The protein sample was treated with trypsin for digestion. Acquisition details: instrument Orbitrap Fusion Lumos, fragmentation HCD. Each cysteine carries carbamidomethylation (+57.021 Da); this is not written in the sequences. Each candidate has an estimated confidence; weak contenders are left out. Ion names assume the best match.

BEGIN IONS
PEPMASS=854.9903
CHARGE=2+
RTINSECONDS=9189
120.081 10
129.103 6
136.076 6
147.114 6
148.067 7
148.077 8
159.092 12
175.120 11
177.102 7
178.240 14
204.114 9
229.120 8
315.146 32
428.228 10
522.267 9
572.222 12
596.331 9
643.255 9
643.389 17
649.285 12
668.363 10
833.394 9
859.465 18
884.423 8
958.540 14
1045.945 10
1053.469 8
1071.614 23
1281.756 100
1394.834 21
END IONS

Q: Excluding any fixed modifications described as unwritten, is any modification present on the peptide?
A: None to report.

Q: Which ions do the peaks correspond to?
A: 175.120 [y1 +R], 643.389 [y5], 859.465 [y7 +TD], 958.540 [y8 +V], 1071.614 [y9 +L], 1281.756 [y11 +PI], 1394.834 [y12 +L], 315.146 [b2 +WQ], 428.228 [b3 +L], 229.120 [int. DL], 159.092 [Imm-W]

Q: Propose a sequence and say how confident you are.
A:
- WQLPILVTDLNIQR	99%

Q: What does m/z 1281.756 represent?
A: The peak at m/z 1281.756 is y11: the last 11 residues (PILVTDLNIQR), charge 1+.

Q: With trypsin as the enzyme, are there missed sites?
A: Zero.

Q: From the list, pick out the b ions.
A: b2 and b3.